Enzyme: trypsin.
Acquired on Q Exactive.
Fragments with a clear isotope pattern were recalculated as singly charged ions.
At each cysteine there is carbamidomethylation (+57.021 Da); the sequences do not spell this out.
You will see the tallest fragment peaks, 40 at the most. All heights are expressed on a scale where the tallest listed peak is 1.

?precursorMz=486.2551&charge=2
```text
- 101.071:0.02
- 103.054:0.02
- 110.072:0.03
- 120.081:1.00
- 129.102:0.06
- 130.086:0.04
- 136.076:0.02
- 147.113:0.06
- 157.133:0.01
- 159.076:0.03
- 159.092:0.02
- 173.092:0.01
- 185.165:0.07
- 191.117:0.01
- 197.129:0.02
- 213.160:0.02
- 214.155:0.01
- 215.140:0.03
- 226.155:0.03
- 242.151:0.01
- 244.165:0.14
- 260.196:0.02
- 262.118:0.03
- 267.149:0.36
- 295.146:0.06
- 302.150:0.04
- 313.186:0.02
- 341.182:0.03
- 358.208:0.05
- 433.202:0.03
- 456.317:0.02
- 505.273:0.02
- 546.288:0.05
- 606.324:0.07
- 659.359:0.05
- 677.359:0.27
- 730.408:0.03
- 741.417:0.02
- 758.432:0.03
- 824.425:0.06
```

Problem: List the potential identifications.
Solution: FFATFNPK 99%

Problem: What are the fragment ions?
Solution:
147.11,y1
244.17,y2
358.21,y3
505.27,y4
606.32,y5
677.36,y6
824.43,y7
295.15,b2
129.10,y1-H2O
130.09,y1-NH3
226.16,y2-H2O
341.18,y3-NH3
659.36,y6-H2O
267.15,a2
173.09,internal-AT
262.12,internal-FN
120.08,immonium F

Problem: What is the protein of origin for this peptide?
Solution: Calsequestrin (casq1a, A0A0R4IKE0), residues 199 to 206.